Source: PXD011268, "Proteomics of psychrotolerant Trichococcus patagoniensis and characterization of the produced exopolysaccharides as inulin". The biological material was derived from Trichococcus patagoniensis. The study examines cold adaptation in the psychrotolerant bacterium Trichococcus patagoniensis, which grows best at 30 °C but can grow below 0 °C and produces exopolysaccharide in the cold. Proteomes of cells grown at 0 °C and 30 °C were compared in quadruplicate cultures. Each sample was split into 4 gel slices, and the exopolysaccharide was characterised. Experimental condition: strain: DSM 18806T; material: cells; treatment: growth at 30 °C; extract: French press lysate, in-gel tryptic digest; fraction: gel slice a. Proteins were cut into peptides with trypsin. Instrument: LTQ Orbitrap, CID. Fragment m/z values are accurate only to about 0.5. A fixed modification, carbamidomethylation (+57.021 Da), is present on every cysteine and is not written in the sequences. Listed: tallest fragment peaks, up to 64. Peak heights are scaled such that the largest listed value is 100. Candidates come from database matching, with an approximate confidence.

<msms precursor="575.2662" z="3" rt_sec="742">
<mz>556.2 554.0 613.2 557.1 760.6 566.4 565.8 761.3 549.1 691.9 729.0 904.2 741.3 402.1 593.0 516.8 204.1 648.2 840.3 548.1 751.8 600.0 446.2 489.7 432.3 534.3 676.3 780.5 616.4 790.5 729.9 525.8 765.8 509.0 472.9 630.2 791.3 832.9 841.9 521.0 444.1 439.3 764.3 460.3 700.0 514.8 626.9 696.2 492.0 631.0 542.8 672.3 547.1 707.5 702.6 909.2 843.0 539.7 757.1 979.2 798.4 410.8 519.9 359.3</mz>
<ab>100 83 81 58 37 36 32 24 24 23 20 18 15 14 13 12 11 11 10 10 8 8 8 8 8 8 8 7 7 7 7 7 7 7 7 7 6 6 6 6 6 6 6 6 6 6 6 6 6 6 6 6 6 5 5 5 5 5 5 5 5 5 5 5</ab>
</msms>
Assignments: y2 +GK at 204.1; y5 +EME at 593.0; y6 +V at 691.9; y7++ +K at 410.8; y10++ +AGY at 556.2; b5 at 613.2; b7 +AG at 741.3; b8 +Y at 904.2; b9++ +K at 516.8; b10++ +V at 566.4; b12++ +EM at 696.2; b13++ +E at 760.6; y4-H2O at 446.2; b13-H2O++ at 751.8; y7-NH3++ or y7-H2O++ at 402.1
Top hit: RHM[+15.9949]GDAGYKVEMEGK
Confidence: 99%
Modifications: oxidation on M3 | Error: -2.9 ppm | Matched intensity: 43% | Bond coverage: 7 of 14 | Protein: Chaperone protein DnaK (dnaK, A0A2T5ILN3) | Protein's organism: Trichococcus patagoniensis